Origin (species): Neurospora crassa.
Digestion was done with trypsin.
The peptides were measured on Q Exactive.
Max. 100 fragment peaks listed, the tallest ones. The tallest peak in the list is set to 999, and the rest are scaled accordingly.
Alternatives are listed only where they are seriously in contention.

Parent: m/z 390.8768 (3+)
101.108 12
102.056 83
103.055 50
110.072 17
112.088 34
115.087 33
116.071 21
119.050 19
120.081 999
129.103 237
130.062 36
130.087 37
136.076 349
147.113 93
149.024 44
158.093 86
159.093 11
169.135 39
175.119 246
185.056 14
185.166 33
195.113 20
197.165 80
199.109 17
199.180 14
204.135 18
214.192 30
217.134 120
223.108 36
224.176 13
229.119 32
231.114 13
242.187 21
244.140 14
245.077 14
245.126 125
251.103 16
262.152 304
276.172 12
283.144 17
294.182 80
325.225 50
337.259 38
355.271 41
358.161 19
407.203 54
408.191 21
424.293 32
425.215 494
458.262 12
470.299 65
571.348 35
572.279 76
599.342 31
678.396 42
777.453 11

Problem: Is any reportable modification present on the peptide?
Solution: No reportable modification.

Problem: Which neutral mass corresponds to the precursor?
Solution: The neutral mass is 1169.609 Da, from (m/z − 1.00728) × 3.

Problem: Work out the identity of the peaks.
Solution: 175.12 y1 +R, 262.15 y2 +S, 425.22 y3 +Y, 572.28 y4 +F, 242.19 b2 +KI, 355.27 b3 +I, 470.30 b4 +D, 599.34 b5 +E, 158.09 y1-NH3, 244.14 y2-H2O, 245.13 y2-NH3, 407.20 y3-H2O, 408.19 y3-NH3, 224.18 b2-H2O, 337.26 b3-H2O, 169.14 b3-H2O^2, 101.11 a1, 214.19 a2, 571.35 a5, 223.11 int(YS-CO), 229.12 int(ID), 245.08 int(DE), 251.10 int(YS), 358.16 int(IDE), 102.06 Imm-E, 112.09 Imm-R-NH3, 120.08 Imm-F, 136.08 Imm-Y

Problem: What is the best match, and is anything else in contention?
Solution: KIIDEFYSR
Est. probability: 99%

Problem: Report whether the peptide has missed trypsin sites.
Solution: Yes, 1: after K1.

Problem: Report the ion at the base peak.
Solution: m/z 120.081 corresponds to Imm-F, i.e. the immonium ion of phenylalanine.

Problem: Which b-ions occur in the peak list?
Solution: b2, b3, b4 and b5.